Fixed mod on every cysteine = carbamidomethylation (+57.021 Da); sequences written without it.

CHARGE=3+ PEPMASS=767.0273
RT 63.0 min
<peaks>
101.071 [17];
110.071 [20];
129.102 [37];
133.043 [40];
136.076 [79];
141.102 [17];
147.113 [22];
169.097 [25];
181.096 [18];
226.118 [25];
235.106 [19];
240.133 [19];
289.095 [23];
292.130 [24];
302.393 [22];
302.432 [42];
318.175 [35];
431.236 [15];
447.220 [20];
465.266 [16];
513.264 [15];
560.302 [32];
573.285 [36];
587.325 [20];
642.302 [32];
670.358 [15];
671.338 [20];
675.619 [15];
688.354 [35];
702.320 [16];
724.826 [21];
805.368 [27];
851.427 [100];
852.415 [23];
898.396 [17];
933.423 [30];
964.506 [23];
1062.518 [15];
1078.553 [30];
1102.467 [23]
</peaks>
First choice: APASSVEYQCQNLYQLEGNK (confidence 0.99)
Modifications: only the fixed ones; Explained intensity: 66%; Cleavages seen: 14 of 19; Measured neutral mass: 2298.060 Da; Termini: one end was not made by the enzyme; Order not shown by the fragments: A1-P2, S4-V6, C10-Q11, G18-N19
Annotated peaks:
immonium Q 101.07
y(1)-H2O 129.10
immonium C(cam) 133.04
immonium Y 136.08
a(2) 141.10
y(1) 147.11
b(2) 169.10
b(3) 240.13
int QC 289.10
int YQ 292.13
y(3) 318.18
y(4) 447.22
b(6) 513.26
y(5) 560.30
b(7) 642.30
y(6)-H2O 670.36
y(6)-NH3 671.34
y(6) 688.35
b(8) 805.37
y(7) 851.43
b(9) 933.42
y(8) 964.51
y(9) 1078.55

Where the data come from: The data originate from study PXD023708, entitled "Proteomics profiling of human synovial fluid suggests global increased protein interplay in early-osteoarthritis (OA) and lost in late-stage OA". Sample origin: Homo sapiens. Sample details: material: synovial fluid; clinical group: knee osteoarthritis. Protein cleavage by trypsin. Recorded with HCD fragmentation (instrument: Q Exactive HF-X).